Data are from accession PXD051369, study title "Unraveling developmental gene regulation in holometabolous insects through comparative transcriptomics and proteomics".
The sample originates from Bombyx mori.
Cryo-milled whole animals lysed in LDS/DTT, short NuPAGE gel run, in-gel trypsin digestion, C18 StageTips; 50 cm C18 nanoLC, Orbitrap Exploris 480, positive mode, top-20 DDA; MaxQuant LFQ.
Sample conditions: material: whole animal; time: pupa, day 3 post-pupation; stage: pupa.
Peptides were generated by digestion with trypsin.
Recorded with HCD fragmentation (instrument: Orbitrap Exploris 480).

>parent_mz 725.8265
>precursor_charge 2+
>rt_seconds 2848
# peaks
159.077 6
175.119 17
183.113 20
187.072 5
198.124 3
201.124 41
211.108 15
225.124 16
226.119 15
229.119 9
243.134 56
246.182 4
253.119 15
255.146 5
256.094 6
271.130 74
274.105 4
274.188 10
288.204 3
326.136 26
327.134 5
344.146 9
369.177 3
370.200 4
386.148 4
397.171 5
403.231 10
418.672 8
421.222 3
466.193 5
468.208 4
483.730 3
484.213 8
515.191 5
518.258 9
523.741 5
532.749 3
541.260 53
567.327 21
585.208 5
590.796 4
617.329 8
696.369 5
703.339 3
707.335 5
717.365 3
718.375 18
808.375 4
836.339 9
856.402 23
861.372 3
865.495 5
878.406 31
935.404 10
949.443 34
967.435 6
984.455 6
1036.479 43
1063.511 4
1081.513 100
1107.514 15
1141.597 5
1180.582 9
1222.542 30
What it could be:
#1 EVDASAC[+57.0215]TVN[+0.9840]EVR, very high, 99%
Molecular formula: C57H95N17O25S | Theoretical neutral mass: 1449.6406 Da | Matched intensity: 38% | Bonds covered: 11 of 12 | Neutral mass: 1449.638 Da | Residues the ladder does not order: E1-V2
Labelled peaks: y1 = 175.12, y2 = 274.19, y3 = 403.23, y4 = 518.26, y5 = 617.33, y6 = 718.38, y7 = 878.41, y8 = 949.44, y9 = 1036.48, y10 = 1107.51, y11 = 1222.54, b2 = 229.12, b3 = 344.15, y7-NH3 = 861.37, b2-H2O = 211.11, b3-H2O = 326.14, b4-H2O = 397.17, a2 = 201.12, DAS-H2O internal = 256.09, DAS internal = 274.11